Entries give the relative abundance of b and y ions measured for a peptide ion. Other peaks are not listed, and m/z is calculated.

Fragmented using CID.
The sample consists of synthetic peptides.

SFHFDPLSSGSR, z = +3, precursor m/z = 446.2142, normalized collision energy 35
- m/z=131.579 | rel_int=0.1 | assignment=y2++
- m/z=175.119 | rel_int=2.1 | assignment=y1
- m/z=186.587 | rel_int=0.1 | assignment=b3++
- m/z=203.606 | rel_int=2.7 | assignment=y4++
- m/z=235.108 | rel_int=0.7 | assignment=b2
- m/z=247.122 | rel_int=18.7 | assignment=y5++
- m/z=260.121 | rel_int=0.1 | assignment=b4++
- m/z=262.151 | rel_int=2.1 | assignment=y2
- m/z=303.664 | rel_int=0.4 | assignment=y6++
- m/z=317.635 | rel_int=2.1 | assignment=b5++
- m/z=319.172 | rel_int=21.7 | assignment=y3
- m/z=352.190 | rel_int=6.9 | assignment=y7++
- m/z=366.161 | rel_int=6.7 | assignment=b6++
- m/z=372.167 | rel_int=2.0 | assignment=b3
- m/z=406.204 | rel_int=28.1 | assignment=y4
- m/z=422.703 | rel_int=73.6 | assignment=b7++
- m/z=483.238 | rel_int=0.3 | assignment=y9++
- m/z=493.237 | rel_int=100.0 | assignment=y5
- m/z=509.735 | rel_int=15.0 | assignment=b9++
- m/z=519.235 | rel_int=1.6 | assignment=b4
- m/z=538.246 | rel_int=2.4 | assignment=b10++
- m/z=551.767 | rel_int=0.8 | assignment=y10++
- m/z=581.762 | rel_int=0.6 | assignment=b11++
- m/z=606.321 | rel_int=0.7 | assignment=y6
- m/z=625.302 | rel_int=0.1 | assignment=y11++
- m/z=634.262 | rel_int=25.1 | assignment=b5
- m/z=703.373 | rel_int=1.5 | assignment=y7
- m/z=731.315 | rel_int=9.5 | assignment=b6
- m/z=818.400 | rel_int=0.4 | assignment=y8
- m/z=844.399 | rel_int=10.1 | assignment=b7
- m/z=931.431 | rel_int=1.1 | assignment=b8

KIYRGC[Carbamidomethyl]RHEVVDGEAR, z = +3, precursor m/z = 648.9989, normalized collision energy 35
- m/z=188.103 | rel_int=0.1 | assignment=y3++
- m/z=203.128 | rel_int=0.1 | assignment=b3++
- m/z=242.186 | rel_int=0.3 | assignment=b2
- m/z=246.156 | rel_int=23.4 | assignment=y2
- m/z=281.179 | rel_int=0.1 | assignment=b4++
- m/z=373.196 | rel_int=0.2 | assignment=y7++
- m/z=375.199 | rel_int=0.1 | assignment=y3
- m/z=405.250 | rel_int=0.2 | assignment=b3
- m/z=432.220 | rel_int=22.1 | assignment=y4
- m/z=437.717 | rel_int=0.5 | assignment=y8++
- m/z=467.756 | rel_int=5.3 | assignment=b7++
- m/z=506.246 | rel_int=4.7 | assignment=y9++
- m/z=536.285 | rel_int=3.3 | assignment=b8++
- m/z=547.247 | rel_int=2.1 | assignment=y5
- m/z=561.351 | rel_int=2.3 | assignment=b4
- m/z=584.297 | rel_int=3.0 | assignment=y10++
- m/z=600.806 | rel_int=6.3 | assignment=b9++
- m/z=646.315 | rel_int=0.1 | assignment=y6
- m/z=664.312 | rel_int=0.2 | assignment=y11++
- m/z=692.823 | rel_int=4.5 | assignment=y12++
- m/z=699.875 | rel_int=3.3 | assignment=b11++
- m/z=745.384 | rel_int=7.6 | assignment=y7
- m/z=757.388 | rel_int=61.8 | assignment=b12++
- m/z=770.874 | rel_int=0.9 | assignment=y13++
- m/z=778.403 | rel_int=1.5 | assignment=b6
- m/z=785.899 | rel_int=3.2 | assignment=b13++
- m/z=850.420 | rel_int=100.0 | assignment=b14++
- m/z=874.427 | rel_int=2.5 | assignment=y8
- m/z=885.939 | rel_int=9.7 | assignment=b15++
- m/z=908.947 | rel_int=1.4 | assignment=y15++
- m/z=934.504 | rel_int=2.4 | assignment=b7
- m/z=1011.485 | rel_int=4.4 | assignment=y9
- m/z=1167.587 | rel_int=0.1 | assignment=y10
- m/z=1327.617 | rel_int=0.1 | assignment=y11
- m/z=1398.742 | rel_int=0.1 | assignment=b11
- m/z=1513.769 | rel_int=0.1 | assignment=b12

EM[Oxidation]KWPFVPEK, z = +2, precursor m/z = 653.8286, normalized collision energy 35
- m/z=276.155 | rel_int=1.5 | assignment=y2
- m/z=277.085 | rel_int=3.1 | assignment=b2
- m/z=310.176 | rel_int=0.5 | assignment=y5++
- m/z=358.703 | rel_int=0.6 | assignment=y6++
- m/z=373.208 | rel_int=67.0 | assignment=y3
- m/z=405.180 | rel_int=3.1 | assignment=b3
- m/z=418.194 | rel_int=0.6 | assignment=b6++
- m/z=451.742 | rel_int=1.4 | assignment=y7++
- m/z=467.728 | rel_int=0.2 | assignment=b7++
- m/z=472.277 | rel_int=6.3 | assignment=y4
- m/z=515.790 | rel_int=10.5 | assignment=y8++
- m/z=516.255 | rel_int=10.5 | assignment=b8++
- m/z=580.776 | rel_int=2.4 | assignment=b9++
- m/z=589.307 | rel_int=22.7 | assignment=y9++
- m/z=591.260 | rel_int=20.3 | assignment=b4
- m/z=619.345 | rel_int=5.6 | assignment=y5
- m/z=688.312 | rel_int=0.8 | assignment=b5
- m/z=716.398 | rel_int=100.0 | assignment=y6
- m/z=835.381 | rel_int=1.3 | assignment=b6
- m/z=902.477 | rel_int=38.2 | assignment=y7
- m/z=934.449 | rel_int=15.4 | assignment=b7
- m/z=1030.572 | rel_int=11.6 | assignment=y8
- m/z=1031.502 | rel_int=7.4 | assignment=b8
- m/z=1160.544 | rel_int=4.9 | assignment=b9
- m/z=1177.607 | rel_int=0.7 | assignment=y9

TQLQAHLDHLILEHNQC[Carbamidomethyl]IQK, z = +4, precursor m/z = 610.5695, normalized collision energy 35
- m/z=194.631 | rel_int=0.1 | assignment=y3++
- m/z=230.114 | rel_int=66.2 | assignment=b2
- m/z=275.171 | rel_int=3.3 | assignment=y2
- m/z=340.180 | rel_int=1.3 | assignment=b6++
- m/z=343.198 | rel_int=10.9 | assignment=b3
- m/z=386.540 | rel_int=1.1 | assignment=b10+++
- m/z=388.255 | rel_int=3.6 | assignment=y3
- m/z=390.529 | rel_int=0.8 | assignment=y9+++
- m/z=395.697 | rel_int=6.0 | assignment=y6++
- m/z=396.722 | rel_int=4.6 | assignment=b7++
- m/z=424.235 | rel_int=1.9 | assignment=b11+++
- m/z=454.235 | rel_int=3.5 | assignment=b8++
- m/z=464.227 | rel_int=20.6 | assignment=y7++
- m/z=471.256 | rel_int=3.1 | assignment=b4
- m/z=504.944 | rel_int=1.5 | assignment=b13+++
- m/z=511.605 | rel_int=35.3 | assignment=y12+++
- m/z=522.765 | rel_int=14.1 | assignment=b9++
- m/z=528.748 | rel_int=3.2 | assignment=y8++
- m/z=542.293 | rel_int=4.0 | assignment=b5
- m/z=548.286 | rel_int=7.6 | assignment=y4
- m/z=549.947 | rel_int=10.4 | assignment=y13+++
- m/z=550.630 | rel_int=10.3 | assignment=b14+++
- m/z=579.307 | rel_int=20.3 | assignment=b10++
- m/z=585.290 | rel_int=30.3 | assignment=y9++
- m/z=587.642 | rel_int=18.8 | assignment=y14+++
- m/z=588.644 | rel_int=19.5 | assignment=b15+++
- m/z=631.331 | rel_int=6.9 | assignment=b16+++
- m/z=635.849 | rel_int=8.0 | assignment=b11++
- m/z=641.832 | rel_int=36.7 | assignment=y10++
- m/z=657.007 | rel_int=48.0 | assignment=y16+++
- m/z=676.345 | rel_int=9.7 | assignment=y5
- m/z=679.352 | rel_int=8.1 | assignment=b6
- m/z=684.674 | rel_int=16.4 | assignment=b17+++
- m/z=698.374 | rel_int=25.9 | assignment=y11++
- m/z=699.693 | rel_int=100.0 | assignment=y17+++
- m/z=722.369 | rel_int=7.9 | assignment=b18+++
- m/z=756.912 | rel_int=7.1 | assignment=b13++
- m/z=765.055 | rel_int=9.6 | assignment=b19+++
- m/z=766.904 | rel_int=18.8 | assignment=y12++
- m/z=780.074 | rel_int=11.5 | assignment=y19+++
- m/z=790.388 | rel_int=16.2 | assignment=y6
- m/z=792.436 | rel_int=6.5 | assignment=b7
- m/z=824.417 | rel_int=16.2 | assignment=y13++
- m/z=825.442 | rel_int=13.9 | assignment=b14++
- m/z=882.463 | rel_int=6.9 | assignment=b15++
- m/z=907.463 | rel_int=7.9 | assignment=b8
- m/z=927.447 | rel_int=6.2 | assignment=y7
- m/z=949.489 | rel_int=8.2 | assignment=y15++
- m/z=1044.522 | rel_int=3.0 | assignment=b9
- m/z=1049.036 | rel_int=0.2 | assignment=y17++
- m/z=1056.489 | rel_int=2.9 | assignment=y8
- m/z=1157.606 | rel_int=0.2 | assignment=b10
- m/z=1169.573 | rel_int=2.2 | assignment=y9
- m/z=1169.608 | rel_int=2.2 | assignment=y19++
- m/z=1395.741 | rel_int=0.3 | assignment=y11
- m/z=1512.817 | rel_int=0.3 | assignment=b13

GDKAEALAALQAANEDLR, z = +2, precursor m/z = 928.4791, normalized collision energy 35
- m/z=288.203 | rel_int=25.3 | assignment=y2
- m/z=301.151 | rel_int=4.9 | assignment=b3
- m/z=372.188 | rel_int=7.7 | assignment=b4
- m/z=403.230 | rel_int=10.4 | assignment=y3
- m/z=414.217 | rel_int=2.1 | assignment=b9++
- m/z=501.230 | rel_int=14.1 | assignment=b5
- m/z=515.270 | rel_int=5.1 | assignment=y9++
- m/z=532.273 | rel_int=9.1 | assignment=y4
- m/z=570.306 | rel_int=2.0 | assignment=b12++
- m/z=572.267 | rel_int=21.5 | assignment=b6
- m/z=586.307 | rel_int=1.3 | assignment=y11++
- m/z=646.315 | rel_int=48.5 | assignment=y5
- m/z=678.367 | rel_int=2.0 | assignment=y13++
- m/z=685.352 | rel_int=53.7 | assignment=b7
- m/z=717.353 | rel_int=60.2 | assignment=y6
- m/z=727.368 | rel_int=4.7 | assignment=b15++
- m/z=756.389 | rel_int=60.5 | assignment=b8
- m/z=778.407 | rel_int=2.7 | assignment=y15++
- m/z=788.390 | rel_int=95.3 | assignment=y7
- m/z=827.426 | rel_int=69.9 | assignment=b9
- m/z=841.423 | rel_int=4.4 | assignment=b17++
- m/z=842.455 | rel_int=44.5 | assignment=y16++
- m/z=916.448 | rel_int=91.5 | assignment=y8
- m/z=940.510 | rel_int=41.1 | assignment=b10
- m/z=1029.532 | rel_int=86.0 | assignment=y9
- m/z=1068.568 | rel_int=48.9 | assignment=b11
- m/z=1100.569 | rel_int=99.8 | assignment=y10
- m/z=1139.605 | rel_int=33.4 | assignment=b12
- m/z=1171.607 | rel_int=100.0 | assignment=y11
- m/z=1210.643 | rel_int=34.6 | assignment=b13
- m/z=1284.691 | rel_int=31.6 | assignment=y12
- m/z=1324.686 | rel_int=8.5 | assignment=b14
- m/z=1355.728 | rel_int=22.2 | assignment=y13
- m/z=1453.728 | rel_int=7.9 | assignment=b15
- m/z=1484.770 | rel_int=14.2 | assignment=y14
- m/z=1555.807 | rel_int=5.5 | assignment=y15
- m/z=1568.755 | rel_int=27.6 | assignment=b16
- m/z=1681.839 | rel_int=7.0 | assignment=b17
- m/z=1683.902 | rel_int=5.1 | assignment=y16

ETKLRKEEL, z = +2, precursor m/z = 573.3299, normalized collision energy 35
- m/z=231.098 | rel_int=1.0 | assignment=b2
- m/z=259.645 | rel_int=0.3 | assignment=y4++
- m/z=261.145 | rel_int=3.0 | assignment=y2
- m/z=314.692 | rel_int=0.3 | assignment=b5++
- m/z=359.193 | rel_int=0.5 | assignment=b3
- m/z=378.740 | rel_int=2.1 | assignment=b6++
- m/z=390.187 | rel_int=1.9 | assignment=y3
- m/z=394.237 | rel_int=0.9 | assignment=y6++
- m/z=443.261 | rel_int=13.7 | assignment=b7++
- m/z=458.285 | rel_int=32.3 | assignment=y7++
- m/z=472.277 | rel_int=3.0 | assignment=b4
- m/z=507.783 | rel_int=100.0 | assignment=b8++
- m/z=508.809 | rel_int=85.2 | assignment=y8++
- m/z=518.282 | rel_int=9.4 | assignment=y4
- m/z=628.378 | rel_int=3.7 | assignment=b5
- m/z=674.383 | rel_int=12.8 | assignment=y5
- m/z=756.473 | rel_int=11.7 | assignment=b6
- m/z=787.467 | rel_int=17.7 | assignment=y6
- m/z=885.515 | rel_int=9.6 | assignment=b7
- m/z=915.562 | rel_int=4.4 | assignment=y7
- m/z=1014.558 | rel_int=1.7 | assignment=b8

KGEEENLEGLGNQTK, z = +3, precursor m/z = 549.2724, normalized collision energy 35
- m/z=186.124 | rel_int=0.7 | assignment=b2
- m/z=248.160 | rel_int=13.4 | assignment=y2
- m/z=274.145 | rel_int=0.8 | assignment=y5++
- m/z=287.129 | rel_int=0.6 | assignment=b5++
- m/z=315.166 | rel_int=2.4 | assignment=b3
- m/z=330.687 | rel_int=12.3 | assignment=y6++
- m/z=344.151 | rel_int=1.9 | assignment=b6++
- m/z=359.198 | rel_int=67.4 | assignment=y7++
- m/z=376.219 | rel_int=9.3 | assignment=y3
- m/z=400.693 | rel_int=35.5 | assignment=b7++
- m/z=423.719 | rel_int=18.7 | assignment=y8++
- m/z=444.209 | rel_int=5.5 | assignment=b4
- m/z=465.214 | rel_int=100.0 | assignment=b8++
- m/z=480.261 | rel_int=6.2 | assignment=y9++
- m/z=490.262 | rel_int=23.5 | assignment=y4
- m/z=493.725 | rel_int=43.4 | assignment=b9++
- m/z=547.283 | rel_int=0.2 | assignment=y5
- m/z=550.267 | rel_int=0.5 | assignment=b10++
- m/z=573.251 | rel_int=3.8 | assignment=b5
- m/z=578.778 | rel_int=36.2 | assignment=b11++
- m/z=601.804 | rel_int=0.9 | assignment=y11++
- m/z=635.799 | rel_int=13.4 | assignment=b12++
- m/z=660.367 | rel_int=12.4 | assignment=y6
- m/z=666.326 | rel_int=0.8 | assignment=y12++
- m/z=687.294 | rel_int=28.5 | assignment=b6
- m/z=699.828 | rel_int=23.8 | assignment=b13++
- m/z=717.389 | rel_int=81.4 | assignment=y7
- m/z=730.847 | rel_int=2.3 | assignment=y13++
- m/z=750.352 | rel_int=46.5 | assignment=b14++
- m/z=759.358 | rel_int=2.2 | assignment=y14++
- m/z=800.378 | rel_int=30.4 | assignment=b7
- m/z=846.432 | rel_int=12.9 | assignment=y8
- m/z=929.421 | rel_int=30.7 | assignment=b8
- m/z=959.516 | rel_int=0.1 | assignment=y9
- m/z=986.443 | rel_int=51.6 | assignment=b9
- m/z=1099.527 | rel_int=0.5 | assignment=b10

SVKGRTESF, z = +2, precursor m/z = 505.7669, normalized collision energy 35
- m/z=166.086 | rel_int=1.9 | assignment=y1
- m/z=187.108 | rel_int=4.8 | assignment=b2
- m/z=253.118 | rel_int=4.2 | assignment=y2
- m/z=264.666 | rel_int=0.1 | assignment=b5++
- m/z=315.190 | rel_int=0.8 | assignment=b6++
- m/z=315.203 | rel_int=0.8 | assignment=b3
- m/z=320.158 | rel_int=0.1 | assignment=y5++
- m/z=372.224 | rel_int=0.8 | assignment=b4
- m/z=379.711 | rel_int=7.1 | assignment=b7++
- m/z=382.161 | rel_int=0.7 | assignment=y3
- m/z=412.717 | rel_int=100.0 | assignment=y7++
- m/z=423.227 | rel_int=8.2 | assignment=b8++
- m/z=462.251 | rel_int=6.5 | assignment=y8++
- m/z=483.209 | rel_int=2.7 | assignment=y4
- m/z=528.325 | rel_int=1.7 | assignment=b5
- m/z=629.373 | rel_int=0.9 | assignment=b6
- m/z=639.310 | rel_int=1.6 | assignment=y5
- m/z=696.331 | rel_int=42.6 | assignment=y6
- m/z=758.416 | rel_int=5.3 | assignment=b7
- m/z=824.426 | rel_int=26.9 | assignment=y7
- m/z=845.448 | rel_int=1.2 | assignment=b8

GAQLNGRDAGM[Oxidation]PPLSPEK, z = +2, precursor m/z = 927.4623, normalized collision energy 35
- m/z=276.155 | rel_int=0.4 | assignment=y2
- m/z=370.208 | rel_int=1.6 | assignment=b4
- m/z=373.208 | rel_int=20.4 | assignment=y3
- m/z=442.223 | rel_int=3.9 | assignment=b9++
- m/z=460.240 | rel_int=22.5 | assignment=y4
- m/z=484.251 | rel_int=1.8 | assignment=b5
- m/z=486.247 | rel_int=2.0 | assignment=y9++
- m/z=541.273 | rel_int=1.2 | assignment=b6
- m/z=544.251 | rel_int=1.4 | assignment=b11++
- m/z=573.324 | rel_int=3.1 | assignment=y5
- m/z=579.279 | rel_int=2.1 | assignment=y11++
- m/z=641.304 | rel_int=2.4 | assignment=b13++
- m/z=657.330 | rel_int=4.4 | assignment=y12++
- m/z=670.377 | rel_int=8.9 | assignment=y6
- m/z=697.374 | rel_int=9.6 | assignment=b7
- m/z=741.362 | rel_int=9.9 | assignment=b15++
- m/z=742.862 | rel_int=4.0 | assignment=y14++
- m/z=767.430 | rel_int=100.0 | assignment=y7
- m/z=799.404 | rel_int=14.4 | assignment=y15++
- m/z=812.401 | rel_int=40.6 | assignment=b8
- m/z=854.410 | rel_int=12.5 | assignment=b17++
- m/z=863.433 | rel_int=91.1 | assignment=y16++
- m/z=883.438 | rel_int=53.1 | assignment=b9
- m/z=898.952 | rel_int=12.6 | assignment=y17++
- m/z=914.465 | rel_int=5.3 | assignment=y8
- m/z=940.460 | rel_int=5.9 | assignment=b10
- m/z=971.487 | rel_int=8.4 | assignment=y9
- m/z=1042.524 | rel_int=15.3 | assignment=y10
- m/z=1087.495 | rel_int=99.4 | assignment=b11
- m/z=1157.551 | rel_int=4.9 | assignment=y11
- m/z=1184.548 | rel_int=3.8 | assignment=b12
- m/z=1281.600 | rel_int=3.5 | assignment=b13
- m/z=1313.652 | rel_int=2.5 | assignment=y12
- m/z=1370.673 | rel_int=3.9 | assignment=y13
- m/z=1394.685 | rel_int=28.4 | assignment=b14
- m/z=1481.717 | rel_int=34.6 | assignment=b15
- m/z=1484.716 | rel_int=4.4 | assignment=y14
- m/z=1597.800 | rel_int=0.9 | assignment=y15
- m/z=1707.812 | rel_int=2.1 | assignment=b17
- m/z=1725.859 | rel_int=1.5 | assignment=y16

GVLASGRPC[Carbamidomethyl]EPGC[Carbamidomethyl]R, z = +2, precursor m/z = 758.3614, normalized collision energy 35
- m/z=270.181 | rel_int=2.7 | assignment=b3
- m/z=321.190 | rel_int=0.6 | assignment=b7++
- m/z=335.150 | rel_int=2.0 | assignment=y2
- m/z=341.218 | rel_int=0.9 | assignment=b4
- m/z=369.716 | rel_int=0.4 | assignment=b8++
- m/z=428.250 | rel_int=0.5 | assignment=b5
- m/z=438.179 | rel_int=0.9 | assignment=y7++
- m/z=485.272 | rel_int=1.7 | assignment=b6
- m/z=489.224 | rel_int=88.0 | assignment=y4
- m/z=514.253 | rel_int=2.2 | assignment=b10++
- m/z=516.229 | rel_int=3.0 | assignment=y8++
- m/z=544.740 | rel_int=2.3 | assignment=y9++
- m/z=562.779 | rel_int=1.0 | assignment=b11++
- m/z=588.256 | rel_int=2.1 | assignment=y10++
- m/z=591.290 | rel_int=2.2 | assignment=b12++
- m/z=618.266 | rel_int=3.0 | assignment=y5
- m/z=641.373 | rel_int=25.4 | assignment=b7
- m/z=680.316 | rel_int=1.3 | assignment=y12++
- m/z=729.851 | rel_int=1.7 | assignment=y13++
- m/z=778.297 | rel_int=0.8 | assignment=y6
- m/z=875.350 | rel_int=50.0 | assignment=y7
- m/z=898.456 | rel_int=3.9 | assignment=b9
- m/z=1027.499 | rel_int=100.0 | assignment=b10
- m/z=1031.451 | rel_int=1.0 | assignment=y8
- m/z=1124.552 | rel_int=0.3 | assignment=b11
- m/z=1175.504 | rel_int=0.5 | assignment=y10
- m/z=1181.573 | rel_int=3.0 | assignment=b12
- m/z=1341.604 | rel_int=7.3 | assignment=b13
- m/z=1359.626 | rel_int=6.1 | assignment=y12

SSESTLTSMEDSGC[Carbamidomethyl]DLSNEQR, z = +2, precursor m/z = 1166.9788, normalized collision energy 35
- m/z=391.146 | rel_int=1.9 | assignment=b4
- m/z=432.220 | rel_int=10.0 | assignment=y3
- m/z=492.194 | rel_int=2.0 | assignment=b5
- m/z=546.263 | rel_int=35.1 | assignment=y4
- m/z=583.249 | rel_int=0.5 | assignment=y10++
- m/z=605.278 | rel_int=9.6 | assignment=b6
- m/z=633.295 | rel_int=89.8 | assignment=y5
- m/z=705.284 | rel_int=1.7 | assignment=y12++
- m/z=706.325 | rel_int=11.6 | assignment=b7
- m/z=746.379 | rel_int=48.8 | assignment=y6
- m/z=770.804 | rel_int=2.0 | assignment=y13++
- m/z=793.357 | rel_int=8.9 | assignment=b8
- m/z=814.320 | rel_int=3.9 | assignment=y14++
- m/z=861.406 | rel_int=49.2 | assignment=y7
- m/z=864.844 | rel_int=2.7 | assignment=y15++
- m/z=921.386 | rel_int=11.8 | assignment=y16++
- m/z=924.398 | rel_int=7.8 | assignment=b9
- m/z=971.909 | rel_int=15.6 | assignment=y17++
- m/z=1015.425 | rel_int=19.4 | assignment=y18++
- m/z=1021.437 | rel_int=21.7 | assignment=y8
- m/z=1053.440 | rel_int=23.4 | assignment=b10
- m/z=1078.458 | rel_int=68.8 | assignment=y9
- m/z=1123.463 | rel_int=15.1 | assignment=y20++
- m/z=1165.490 | rel_int=0.5 | assignment=y10
- m/z=1255.500 | rel_int=14.5 | assignment=b12
- m/z=1280.517 | rel_int=69.2 | assignment=y11
- m/z=1312.521 | rel_int=2.1 | assignment=b13
- m/z=1409.560 | rel_int=96.4 | assignment=y12
- m/z=1472.552 | rel_int=12.5 | assignment=b14
- m/z=1540.600 | rel_int=55.6 | assignment=y13
- m/z=1587.578 | rel_int=18.7 | assignment=b15
- m/z=1627.632 | rel_int=100.0 | assignment=y14
- m/z=1700.663 | rel_int=28.7 | assignment=b16
- m/z=1728.680 | rel_int=68.4 | assignment=y15
- m/z=1787.695 | rel_int=11.0 | assignment=b17
- m/z=1841.764 | rel_int=13.9 | assignment=y16
- m/z=1901.738 | rel_int=7.2 | assignment=b18
- m/z=1942.812 | rel_int=2.4 | assignment=y17

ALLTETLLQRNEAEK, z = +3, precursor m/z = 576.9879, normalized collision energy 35
- m/z=185.128 | rel_int=8.7 | assignment=b2
- m/z=238.621 | rel_int=0.1 | assignment=y4++
- m/z=276.155 | rel_int=0.1 | assignment=y2
- m/z=295.643 | rel_int=0.1 | assignment=y5++
- m/z=298.213 | rel_int=4.7 | assignment=b3
- m/z=347.193 | rel_int=0.4 | assignment=y3
- m/z=373.693 | rel_int=1.4 | assignment=y6++
- m/z=399.260 | rel_int=2.3 | assignment=b4
- m/z=437.723 | rel_int=1.9 | assignment=y7++
- m/z=476.235 | rel_int=1.2 | assignment=y4
- m/z=494.265 | rel_int=5.1 | assignment=y8++
- m/z=528.303 | rel_int=1.5 | assignment=b5
- m/z=550.807 | rel_int=3.6 | assignment=y9++
- m/z=570.343 | rel_int=0.6 | assignment=b10++
- m/z=590.278 | rel_int=0.7 | assignment=y5
- m/z=601.330 | rel_int=8.4 | assignment=y10++
- m/z=627.364 | rel_int=0.4 | assignment=b11++
- m/z=629.350 | rel_int=0.7 | assignment=b6
- m/z=665.852 | rel_int=10.8 | assignment=y11++
- m/z=716.376 | rel_int=66.0 | assignment=y12++
- m/z=727.404 | rel_int=0.3 | assignment=b13++
- m/z=742.435 | rel_int=1.1 | assignment=b7
- m/z=746.379 | rel_int=0.2 | assignment=y6
- m/z=772.918 | rel_int=100.0 | assignment=y13++
- m/z=791.925 | rel_int=1.0 | assignment=b14++
- m/z=829.460 | rel_int=1.8 | assignment=y14++
- m/z=855.519 | rel_int=0.4 | assignment=b8
- m/z=874.438 | rel_int=0.1 | assignment=y7
- m/z=983.577 | rel_int=0.2 | assignment=b9
- m/z=987.522 | rel_int=0.1 | assignment=y8
- m/z=1139.678 | rel_int=0.1 | assignment=b10
- m/z=1201.654 | rel_int=0.1 | assignment=y10
- m/z=1253.721 | rel_int=0.1 | assignment=b11

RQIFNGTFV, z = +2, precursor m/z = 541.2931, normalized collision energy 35
- m/z=265.155 | rel_int=58.4 | assignment=y2
- m/z=273.163 | rel_int=2.3 | assignment=b4++
- m/z=285.167 | rel_int=3.5 | assignment=b2
- m/z=330.185 | rel_int=0.4 | assignment=b5++
- m/z=366.202 | rel_int=3.1 | assignment=y3
- m/z=398.251 | rel_int=19.1 | assignment=b3
- m/z=409.219 | rel_int=8.3 | assignment=b7++
- m/z=423.224 | rel_int=6.8 | assignment=y4
- m/z=482.754 | rel_int=70.9 | assignment=b8++
- m/z=545.319 | rel_int=3.7 | assignment=b4
- m/z=659.362 | rel_int=16.7 | assignment=b5
- m/z=684.335 | rel_int=12.0 | assignment=y6
- m/z=716.384 | rel_int=5.9 | assignment=b6
- m/z=797.419 | rel_int=3.2 | assignment=y7
- m/z=817.432 | rel_int=100.0 | assignment=b7
- m/z=925.478 | rel_int=0.1 | assignment=y8
- m/z=964.500 | rel_int=29.4 | assignment=b8

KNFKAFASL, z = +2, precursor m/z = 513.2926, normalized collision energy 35
- m/z=219.134 | rel_int=34.9 | assignment=y2
- m/z=243.145 | rel_int=4.3 | assignment=b2
- m/z=290.171 | rel_int=8.5 | assignment=y3
- m/z=295.176 | rel_int=0.3 | assignment=b5++
- m/z=318.689 | rel_int=0.1 | assignment=y6++
- m/z=368.711 | rel_int=2.3 | assignment=b6++
- m/z=390.214 | rel_int=25.5 | assignment=b3
- m/z=392.224 | rel_int=0.6 | assignment=y7++
- m/z=404.229 | rel_int=10.4 | assignment=b7++
- m/z=437.239 | rel_int=6.0 | assignment=y4
- m/z=447.745 | rel_int=18.8 | assignment=b8++
- m/z=449.245 | rel_int=1.1 | assignment=y8++
- m/z=508.277 | rel_int=0.1 | assignment=y5
- m/z=518.309 | rel_int=8.0 | assignment=b4
- m/z=589.346 | rel_int=11.5 | assignment=b5
- m/z=636.372 | rel_int=12.2 | assignment=y6
- m/z=736.414 | rel_int=15.2 | assignment=b6
- m/z=783.440 | rel_int=29.0 | assignment=y7
- m/z=807.451 | rel_int=32.4 | assignment=b7
- m/z=894.483 | rel_int=5.8 | assignment=b8
- m/z=897.483 | rel_int=100.0 | assignment=y8